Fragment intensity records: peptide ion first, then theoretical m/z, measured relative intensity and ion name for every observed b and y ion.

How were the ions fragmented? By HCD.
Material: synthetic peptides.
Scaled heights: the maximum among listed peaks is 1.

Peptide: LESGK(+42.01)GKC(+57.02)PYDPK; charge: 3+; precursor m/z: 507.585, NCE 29
-----
244.166 / 1.000 [y2]
639.811 / 0.610 [y11(2+)]
243.134 / 0.220 [b2]
704.332 / 0.220 [y12(2+)]
147.113 / 0.060 [y1]
596.295 / 0.060 [y10(2+)]
619.309 / 0.060 [y5]
639.295 / 0.060 [b11(2+)]
779.339 / 0.040 [y6]
964.456 / 0.040 [y8]
567.784 / 0.030 [y9(2+)]
902.440 / 0.030 [b8]
330.166 / 0.020 [b3]
359.193 / 0.020 [y3]
-----

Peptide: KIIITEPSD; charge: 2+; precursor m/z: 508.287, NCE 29
-----
318.130 / 1.000 [y3]
698.445 / 0.370 [b6]
221.077 / 0.150 [y2]
468.354 / 0.150 [b4]
355.270 / 0.140 [b3]
134.045 / 0.130 [y1]
569.402 / 0.060 [b5]
447.172 / 0.050 [y4]
882.529 / 0.050 [b8]
242.186 / 0.040 [b2]
548.220 / 0.020 [y5]
661.304 / 0.020 [y6]
441.768 / 0.010 [b8(2+)]
-----

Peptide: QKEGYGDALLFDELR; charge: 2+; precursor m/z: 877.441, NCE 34
-----
976.546 / 1.000 [y8]
1148.595 / 0.960 [y10]
417.246 / 0.770 [y3]
1368.679 / 0.710 [y12]
1497.722 / 0.650 [y13]
288.203 / 0.630 [y2]
792.425 / 0.500 [y6]
175.119 / 0.490 [y1]
679.341 / 0.440 [y5]
905.509 / 0.300 [y7]
532.273 / 0.260 [y4]
1091.573 / 0.260 [y9]
1311.658 / 0.240 [y11]
386.203 / 0.230 [b3]
813.412 / 0.140 [y14(2+)]
257.161 / 0.100 [b2]
663.310 / 0.040 [b6]
443.225 / 0.030 [b4]
-----

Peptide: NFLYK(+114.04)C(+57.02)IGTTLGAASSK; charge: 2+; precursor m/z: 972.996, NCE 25
-----
1165.588 / 1.000 [y12]
892.473 / 0.960 [y10]
375.203 / 0.680 [b3]
842.440 / 0.680 [y15(2+)]
915.975 / 0.650 [y16(2+)]
785.898 / 0.580 [y14(2+)]
1407.726 / 0.480 [y13]
1570.789 / 0.430 [y14]
1005.557 / 0.420 [y11]
262.119 / 0.380 [b2]
520.273 / 0.330 [y6]
1053.519 / 0.300 [b7]
780.404 / 0.290 [b5]
940.435 / 0.270 [b6]
321.177 / 0.230 [y3]
704.367 / 0.220 [y13(2+)]
734.404 / 0.220 [y8]
538.266 / 0.200 [b4]
392.214 / 0.170 [y4]
835.452 / 0.170 [y9]
1425.719 / 0.130 [b11]
234.145 / 0.110 [y2]
463.251 / 0.110 [y5]
633.357 / 0.090 [y7]
1110.540 / 0.080 [b8]
1624.815 / 0.080 [b14]
-----

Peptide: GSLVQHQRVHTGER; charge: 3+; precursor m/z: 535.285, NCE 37
-----
624.321 / 1.000 [y10(2+)]
673.855 / 0.890 [y11(2+)]
560.292 / 0.670 [y9(2+)]
491.762 / 0.280 [y8(2+)]
175.119 / 0.230 [y1]
730.397 / 0.230 [y12(2+)]
258.145 / 0.190 [b3]
462.231 / 0.130 [y4]
599.290 / 0.120 [y5]
427.733 / 0.090 [y7(2+)]
698.358 / 0.090 [y6]
145.061 / 0.050 [b2]
357.213 / 0.050 [b4]
361.183 / 0.050 [y3]
453.749 / 0.030 [b8(2+)]
622.331 / 0.020 [b6]
773.914 / 0.020 [y13(2+)]
300.148 / 0.010 [y5(2+)]
-----

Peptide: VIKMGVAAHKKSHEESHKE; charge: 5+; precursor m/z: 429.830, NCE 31
-----
602.297 / 1.000 [y16(3+)]
276.155 / 0.660 [y2]
558.617 / 0.510 [y15(3+)]
506.587 / 0.460 [y13(3+)]
148.060 / 0.400 [y1]
837.421 / 0.310 [y15(2+)]
644.995 / 0.300 [y17(3+)]
759.376 / 0.300 [y13(2+)]
619.810 / 0.250 [y10(2+)]
459.229 / 0.230 [y11(3+)]
688.339 / 0.210 [y11(2+)]
500.246 / 0.170 [y4]
555.762 / 0.170 [y9(2+)]
539.609 / 0.150 [y14(3+)]
629.289 / 0.150 [y5]
723.858 / 0.140 [y12(2+)]
413.214 / 0.120 [y3]
482.908 / 0.120 [y12(3+)]
758.332 / 0.120 [y6]
213.160 / 0.110 [b2]
491.715 / 0.090 [y8(2+)]
448.199 / 0.080 [y7(2+)]
902.942 / 0.080 [y16(2+)]
982.422 / 0.080 [y8]
529.317 / 0.060 [b5]
808.911 / 0.060 [y14(2+)]
1110.517 / 0.060 [y9]
250.627 / 0.040 [y4(2+)]
379.669 / 0.040 [y6(2+)]
413.542 / 0.040 [y10(3+)]
823.446 / 0.040 [b15(2+)]
895.390 / 0.040 [y7]
1238.612 / 0.030 [y10]
207.111 / 0.020 [y3(2+)]
341.255 / 0.020 [b3]
472.295 / 0.020 [b4]
-----